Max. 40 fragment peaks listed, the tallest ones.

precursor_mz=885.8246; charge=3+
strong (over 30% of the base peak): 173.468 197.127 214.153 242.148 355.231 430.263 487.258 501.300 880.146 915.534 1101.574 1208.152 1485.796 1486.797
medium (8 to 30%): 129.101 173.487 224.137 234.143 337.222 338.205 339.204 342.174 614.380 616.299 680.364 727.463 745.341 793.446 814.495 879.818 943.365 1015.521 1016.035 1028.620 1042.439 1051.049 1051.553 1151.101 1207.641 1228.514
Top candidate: QLLVTASNSQKPSDSALTSLLAPVSK (99%)
Mods: none
Formula: C115H199N31O40
Bond coverage: 14 of 25
Protein: Adenylyl cyclase-associated protein (H4Q32_006205, A0ABQ8LQF4)
Neutral mass: 2654.452 Da
Ions assigned:
129.101: y1-H2O
197.127: internal-PV
214.153: a2
224.137: b2-H2O
234.143: y2
242.148: b2
337.222: b3-H2O
338.205: b3-NH3
355.231: b3
430.263: y4
501.300: y5
614.380: y6
727.463: y7
814.495: y8
879.818: p-H2O+++
880.146: p-NH3+++
915.534: y9
1015.521: y20++
1028.620: y10
1051.049: y21++
1051.553: y21++ isotope
1101.574: y22++
1151.101: y23++
1207.641: y24++
1208.152: y24++ isotope
1485.796: y15
1486.797: y15 isotope

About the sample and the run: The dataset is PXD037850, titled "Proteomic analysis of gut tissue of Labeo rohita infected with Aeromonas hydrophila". Sample source (organism): Labeo rohita. Sample conditions: material: intestine tissue; treatment: vehicle (PBS injection); time: 48 hours post infection. The peptides result from digestion with trypsin. Tandem mass spectra were obtained on Orbitrap Fusion by means of HCD fragmentation.